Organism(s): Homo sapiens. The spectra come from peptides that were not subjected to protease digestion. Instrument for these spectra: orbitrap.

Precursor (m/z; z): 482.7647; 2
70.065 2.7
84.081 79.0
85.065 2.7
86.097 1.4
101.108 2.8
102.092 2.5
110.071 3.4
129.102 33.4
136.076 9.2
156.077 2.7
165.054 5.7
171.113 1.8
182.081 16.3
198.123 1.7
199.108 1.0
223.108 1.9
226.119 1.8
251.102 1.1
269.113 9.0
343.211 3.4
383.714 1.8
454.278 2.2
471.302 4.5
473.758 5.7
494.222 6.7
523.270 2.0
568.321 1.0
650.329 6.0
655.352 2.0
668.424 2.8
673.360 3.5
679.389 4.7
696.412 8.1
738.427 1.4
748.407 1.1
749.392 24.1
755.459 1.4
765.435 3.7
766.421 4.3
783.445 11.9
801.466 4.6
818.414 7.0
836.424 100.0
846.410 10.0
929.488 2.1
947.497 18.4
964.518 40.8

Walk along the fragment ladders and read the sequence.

For the precursor at m/z 482.7647 in charge state 2+, the neutral mass is 963.515 Da.

Series: y; read from: C-terminus; start: water plus a proton (19.018):
y1 182.081: +163.063 = Y
y2 269.113: +87.032 = S
y? 494.222: +225.109 = possibly P + Q (order not shown)
y? 650.329: +156.107 = R
y? 749.392: +99.063 = V
y? 836.424: +87.032 = S
Final y -> MH+: 128.10 = K

The b ladder begins at 1.007 (a proton) and is read from the N-terminus:
b? 471.302: +470.295 = unidentified residues
b? 696.412: +225.110 = possibly P + Q (order not shown)
b? 783.445: +87.033 = S
From the last b ion up to MH+ less water: 163.07 = Y

These steps get as far as KSVR<225.110>SY, leaving the gaps open.

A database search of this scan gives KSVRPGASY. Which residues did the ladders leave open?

- PGA: calculated 225.111, observed 225.110
Calculated mass 963.514 Da; observed 963.515 Da.

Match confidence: confident, 99%
Fragment annotation:
70.065	imm. P
84.081	imm. K-NH3
101.108	a1
136.076	imm. Y
182.081	y1
198.123	b2-H2O
199.108	b2-NH3
226.119	PGA internal
251.102	y2-H2O
269.113	y2
343.211	SVR internal
383.714	b8-NH3++
454.278	b4-NH3
471.302	b4
473.758	precursor-H2O++
494.222	y5
650.329	y6
679.389	b7-NH3
696.412	b7
749.392	y7
765.435	b8-H2O
766.421	b8-NH3
783.445	b8
818.414	y8-H2O
836.424	y8
964.518	precursor